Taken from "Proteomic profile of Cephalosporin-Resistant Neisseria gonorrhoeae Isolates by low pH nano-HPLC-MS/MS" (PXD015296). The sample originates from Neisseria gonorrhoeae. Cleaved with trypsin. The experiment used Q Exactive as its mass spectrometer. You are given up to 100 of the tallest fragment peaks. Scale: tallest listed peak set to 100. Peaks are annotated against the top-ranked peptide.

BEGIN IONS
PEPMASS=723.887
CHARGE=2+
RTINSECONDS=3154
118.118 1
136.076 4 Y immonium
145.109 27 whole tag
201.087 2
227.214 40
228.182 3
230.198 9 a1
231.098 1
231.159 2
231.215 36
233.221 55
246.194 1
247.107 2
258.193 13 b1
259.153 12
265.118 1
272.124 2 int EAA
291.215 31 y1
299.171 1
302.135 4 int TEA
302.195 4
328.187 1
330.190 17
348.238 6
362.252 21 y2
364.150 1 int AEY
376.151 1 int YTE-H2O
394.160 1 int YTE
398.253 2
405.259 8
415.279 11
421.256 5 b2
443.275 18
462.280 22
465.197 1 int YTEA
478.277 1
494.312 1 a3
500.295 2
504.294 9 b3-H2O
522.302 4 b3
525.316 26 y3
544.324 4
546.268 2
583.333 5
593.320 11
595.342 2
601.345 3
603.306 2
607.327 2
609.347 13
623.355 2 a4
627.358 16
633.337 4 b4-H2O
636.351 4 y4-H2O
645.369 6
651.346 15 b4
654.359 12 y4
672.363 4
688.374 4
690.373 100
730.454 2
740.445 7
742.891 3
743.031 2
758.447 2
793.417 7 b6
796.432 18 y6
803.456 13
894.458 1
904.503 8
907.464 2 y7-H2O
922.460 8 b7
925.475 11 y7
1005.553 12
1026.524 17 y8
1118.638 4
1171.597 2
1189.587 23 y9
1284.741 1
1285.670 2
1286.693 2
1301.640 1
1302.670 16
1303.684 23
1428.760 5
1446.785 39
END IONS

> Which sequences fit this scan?
(itraq4)-LYTEAAEYAK(itraq4)
Estimated confidence: firm
Likely also present: (itraq4)-NALTTLPMGGGK(itraq4), charge 2, m/z 724.41; its peaks: 330.190 [b2] | 348.238 [y2] | 405.259 [y3] | 443.275 [b3] | 462.280 [y4] | 544.324 [b4] | 593.320 [y5] | 645.369 [b5] | 690.373 [y6] | 758.447 [b6] | 803.456 [y7] | 904.503 [y8] | 1005.553 [y9] | 1118.638 [y10]